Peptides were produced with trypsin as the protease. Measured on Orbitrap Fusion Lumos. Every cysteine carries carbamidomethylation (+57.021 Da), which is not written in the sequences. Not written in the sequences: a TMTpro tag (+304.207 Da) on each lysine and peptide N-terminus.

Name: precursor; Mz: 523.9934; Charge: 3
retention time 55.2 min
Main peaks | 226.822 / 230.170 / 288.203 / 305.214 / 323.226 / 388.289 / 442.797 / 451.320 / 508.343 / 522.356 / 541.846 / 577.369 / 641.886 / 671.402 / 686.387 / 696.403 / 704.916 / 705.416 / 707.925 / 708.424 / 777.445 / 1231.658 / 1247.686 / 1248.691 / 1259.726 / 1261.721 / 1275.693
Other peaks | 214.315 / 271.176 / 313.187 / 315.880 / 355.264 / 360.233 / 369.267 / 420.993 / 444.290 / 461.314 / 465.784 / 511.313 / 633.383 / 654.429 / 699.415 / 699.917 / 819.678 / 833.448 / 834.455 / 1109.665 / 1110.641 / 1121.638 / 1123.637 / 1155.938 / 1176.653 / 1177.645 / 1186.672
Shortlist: {"KFPTAEIR": "95%"}
Chemical formula: C60[13C]14H122N14[15N]4O18; Mass error: +3.1 ppm; Bonds covered: 5 of 7; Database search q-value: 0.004; Neutral mass: 1568.958 Da; Order not shown by the fragments: P3-T4, I7-R8
Annotated peaks: 288.203 (y2), 686.387 (y6), 833.448 (y7), 369.267 (b1^2), 442.797 (b2^2), 541.846 (b4^2), 577.369 (b5^2), 641.886 (b6^2), 271.176 (y2-17), 633.383 (b6-17^2), 305.214 (cleaved tag), 834.455 (y7 isotope)